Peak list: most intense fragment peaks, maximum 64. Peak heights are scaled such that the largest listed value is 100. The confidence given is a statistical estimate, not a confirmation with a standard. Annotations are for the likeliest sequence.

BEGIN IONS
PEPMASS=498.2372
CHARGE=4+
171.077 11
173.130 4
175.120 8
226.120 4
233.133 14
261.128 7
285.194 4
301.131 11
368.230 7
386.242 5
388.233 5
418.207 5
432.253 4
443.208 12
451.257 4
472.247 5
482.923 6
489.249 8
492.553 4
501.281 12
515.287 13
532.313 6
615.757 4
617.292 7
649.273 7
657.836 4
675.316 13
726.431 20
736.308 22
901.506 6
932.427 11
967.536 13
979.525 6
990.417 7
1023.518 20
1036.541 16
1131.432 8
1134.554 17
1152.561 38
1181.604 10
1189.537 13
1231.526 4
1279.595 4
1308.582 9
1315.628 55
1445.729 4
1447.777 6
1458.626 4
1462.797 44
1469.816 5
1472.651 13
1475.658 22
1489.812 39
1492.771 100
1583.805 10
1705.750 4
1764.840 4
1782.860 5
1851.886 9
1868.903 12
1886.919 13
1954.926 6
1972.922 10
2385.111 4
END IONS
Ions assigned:
175.120 y1
285.194 b3
368.230 b4-H2O
386.242 b4
432.253 y7++
492.553 y11+++
501.281 y4
515.287 b5
675.316 b6
726.431 y6
1023.518 y8
1134.554 y9-H2O
1152.561 y9
1315.628 y10
1458.626 y11-NH3
1472.651 b12-NH3
1475.658 y11
1705.750 y13
Suggested sequence: KGVTEC[Carbamidomethyl]YEC[Carbamidomethyl]HPKPTQR, secure
Molecular formula: C83H132N26O27S2
Share of listed intensity explained: 34%
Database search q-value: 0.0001
Protein match: SUMO-activating enzyme subunit 2 (UBA2, Q9UBT2)
Location: 153-168

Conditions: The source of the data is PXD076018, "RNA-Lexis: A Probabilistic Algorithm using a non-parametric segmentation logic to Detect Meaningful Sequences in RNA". Sampled organism(s): Homo sapiens. The peptides come from proteins digested with trypsin. Spectra were acquired on Orbitrap Exploris 480. Charge deconvolution was applied to those fragments whose charge was readable.